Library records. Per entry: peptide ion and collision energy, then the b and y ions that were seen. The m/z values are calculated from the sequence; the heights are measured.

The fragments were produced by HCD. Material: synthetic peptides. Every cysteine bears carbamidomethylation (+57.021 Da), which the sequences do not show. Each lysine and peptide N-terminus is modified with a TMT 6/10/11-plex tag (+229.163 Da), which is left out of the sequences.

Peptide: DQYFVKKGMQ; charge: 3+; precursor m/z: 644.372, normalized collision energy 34
  147.076(42) "y1"
  345.197(100) "b1"
  473.256(37) "b2"
  525.331(12) "y5++"
  574.865(13) "y6++"
  620.361(25) "b6++"
  636.319(33) "b3"
  648.399(16) "y7++"
  692.396(26) "y4"
  729.931(23) "y8++"
  783.387(24) "b4"
  793.960(32) "y9++"
  882.456(14) "b5"
  1049.654(6) "y5"

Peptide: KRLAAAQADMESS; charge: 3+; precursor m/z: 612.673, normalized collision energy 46
  106.050(33) "y1"
  193.082(35) "y2"
  294.218(2) "b1++"
  372.268(11) "b2++"
  428.810(3) "b3++"
  464.329(12) "b4++"
  499.847(26) "b5++"
  535.366(47) "b6++"
  587.428(4) "b1"
  599.395(56) "b7++"
  634.914(15) "b8++"
  692.427(100) "b9++"
  743.529(2) "b2"
  757.948(1) "b10++"
  1069.725(3) "b6"
  1383.847(2) "b9"

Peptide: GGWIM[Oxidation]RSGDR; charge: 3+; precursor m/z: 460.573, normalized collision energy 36
  175.119(100) "y1"
  287.192(4) "b1"
  290.146(2) "y2"
  295.654(10) "y5++"
  344.213(21) "b2"
  347.167(15) "y3"
  434.199(34) "y4"
  473.760(1) "b6++"
  530.292(97) "b3"
  590.300(1) "y5"
  603.300(5) "b9++"
  643.377(24) "b4"

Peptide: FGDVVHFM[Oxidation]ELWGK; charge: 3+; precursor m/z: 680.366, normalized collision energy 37
  376.276(13) "y1"
  377.239(3) "b1"
  433.297(59) "y2"
  442.745(64) "b6++"
  516.279(23) "b7++"
  549.287(42) "b3"
  589.797(21) "b8++"
  619.377(70) "y3"
  646.837(4) "y8++"
  648.355(48) "b4"
  654.318(22) "b9++"
  710.860(7) "b10++"
  732.461(25) "y4"
  747.424(100) "b5"
  832.411(1) "b12++"
  861.503(19) "y5"
  884.483(16) "b6"
  1008.539(4) "y6"
  1031.551(3) "b7"
  1155.607(3) "y7"

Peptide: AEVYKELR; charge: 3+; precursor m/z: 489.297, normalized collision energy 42
  175.119(87) "y1"
  288.203(100) "y2"
  301.207(20) "b1"
  387.755(1) "y4++"
  417.246(6) "y3"
  430.250(55) "b2"
  469.287(5) "y5++"
  518.821(10) "y6++"
  525.323(44) "b5++"
  529.318(42) "b3"
  583.343(7) "y7++"
  589.845(43) "b6++"
  692.382(13) "b4"
  774.503(2) "y4"
  937.567(4) "y5"
  1036.635(2) "y6"
  1165.678(1) "y7"

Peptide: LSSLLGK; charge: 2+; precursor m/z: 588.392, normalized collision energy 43
  343.254(74) "b1"
  376.276(52) "y1"
  430.286(43) "b2"
  433.297(100) "y2"
  517.318(70) "b3"
  546.381(63) "y3"
  630.402(72) "b4"
  659.465(20) "y4"
  743.486(37) "b5"
  746.497(23) "y5"
  800.508(11) "b6"
  833.529(59) "y6"